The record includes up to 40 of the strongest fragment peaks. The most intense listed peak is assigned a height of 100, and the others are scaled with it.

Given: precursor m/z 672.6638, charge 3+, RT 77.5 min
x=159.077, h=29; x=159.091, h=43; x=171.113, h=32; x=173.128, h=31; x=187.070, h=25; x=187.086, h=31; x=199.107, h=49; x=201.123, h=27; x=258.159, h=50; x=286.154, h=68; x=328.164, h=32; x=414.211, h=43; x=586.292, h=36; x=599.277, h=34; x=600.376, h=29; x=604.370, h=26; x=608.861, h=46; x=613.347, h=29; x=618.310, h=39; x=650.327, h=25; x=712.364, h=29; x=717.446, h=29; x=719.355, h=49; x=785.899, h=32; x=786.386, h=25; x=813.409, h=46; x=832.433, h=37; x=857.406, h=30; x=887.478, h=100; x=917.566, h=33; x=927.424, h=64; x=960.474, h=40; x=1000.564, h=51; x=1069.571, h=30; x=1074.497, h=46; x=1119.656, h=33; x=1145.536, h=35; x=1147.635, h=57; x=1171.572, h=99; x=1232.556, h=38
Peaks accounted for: 159.091: W immonium; 258.159: a2; 286.154: b2; 414.211: b3; 586.292: y10++; 599.277: y5; 712.364: y6; 813.409: y7; 857.406: y16-NH3++; 960.474: y8; 1171.572: y10
Candidate: VWQLGSSSPNFTLEGHEK
Est. probability: 90%
Chemical formula: C90H134N24O29; Calculated monoisotopic mass: 2014.9749 Da; Share of listed intensity explained: 32%; Bonds covered: 7 of 17; Species: Homo sapiens; Measured neutral mass: 2014.970 Da

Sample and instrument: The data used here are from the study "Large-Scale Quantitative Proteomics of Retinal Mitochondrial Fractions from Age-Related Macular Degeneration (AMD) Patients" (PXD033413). Sample species: Homo sapiens. Sample conditions: material: retinal pigment epithelium, organelle-enriched fraction; clinical group: early AMD (Minnesota Grading System stage 2). Digestion enzyme: trypsin. Instrument of acquisition: Orbitrap Fusion Lumos.